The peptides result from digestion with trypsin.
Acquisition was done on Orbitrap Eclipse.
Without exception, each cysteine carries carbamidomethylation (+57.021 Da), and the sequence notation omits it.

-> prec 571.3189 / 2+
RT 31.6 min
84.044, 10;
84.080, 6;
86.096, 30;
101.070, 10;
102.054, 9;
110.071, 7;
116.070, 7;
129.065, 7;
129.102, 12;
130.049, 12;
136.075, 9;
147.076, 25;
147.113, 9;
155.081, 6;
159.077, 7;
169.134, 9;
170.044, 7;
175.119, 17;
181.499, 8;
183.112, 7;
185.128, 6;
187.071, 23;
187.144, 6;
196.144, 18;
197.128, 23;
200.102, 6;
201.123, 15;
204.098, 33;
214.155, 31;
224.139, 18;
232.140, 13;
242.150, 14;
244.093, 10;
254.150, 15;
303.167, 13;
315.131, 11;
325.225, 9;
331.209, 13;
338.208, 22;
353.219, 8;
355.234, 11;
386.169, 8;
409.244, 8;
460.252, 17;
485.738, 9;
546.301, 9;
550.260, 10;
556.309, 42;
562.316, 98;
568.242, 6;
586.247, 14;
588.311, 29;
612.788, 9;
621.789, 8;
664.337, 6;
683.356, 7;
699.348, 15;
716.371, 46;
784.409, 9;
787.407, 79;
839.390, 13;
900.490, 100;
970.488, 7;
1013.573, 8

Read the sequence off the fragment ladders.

The precursor is at m/z 571.3189, its charge is 2+, and its neutral mass is 1140.623 Da.

We read the y series from the C-terminus, starting from water plus a proton (19.018):
y1 175.119: +156.101 = R
y2 232.140: +57.021 = G
y3 331.209: +99.069 = V
y4 460.252: +129.043 = E
y5 588.311: +128.059 = Q
y6 716.371: +128.060 = Q
y7 787.407: +71.036 = A
y8 900.490: +113.083 = L/I
y9 1013.573: +113.083 = L/I
From the last y ion up to MH+: 128.06 = Q

b ions, from the N-terminus, starting at a proton (1.007):
b2 242.150: +241.143 = a mass that would fit L/I + Q
b3 355.234: +113.084 = L/I

The matched peptide reads QLLAQQEVGR and has a calculated mass of 1140.625 Da. These steps cannot tell L from I.

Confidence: confident, 99%
Explained peaks: Imm-E-H2O 84.044 | Imm-L/I 86.096 | a1 101.070 | Imm-E 102.054 | y1 175.119 | internal LA 185.128 | internal AQ 200.102 | a2 214.155 | b2-H2O 224.139 | y2 232.140 | b2 242.150 | y3 331.209 | b3-NH3 338.208 | b3 355.234 | internal QQE 386.169 | b4-NH3 409.244 | y4 460.252 | p-H2O++ 562.316 | y5 588.311 | y6-NH3 699.348 | y6 716.371 | y7 787.407 | y8 900.490 | y9 1013.573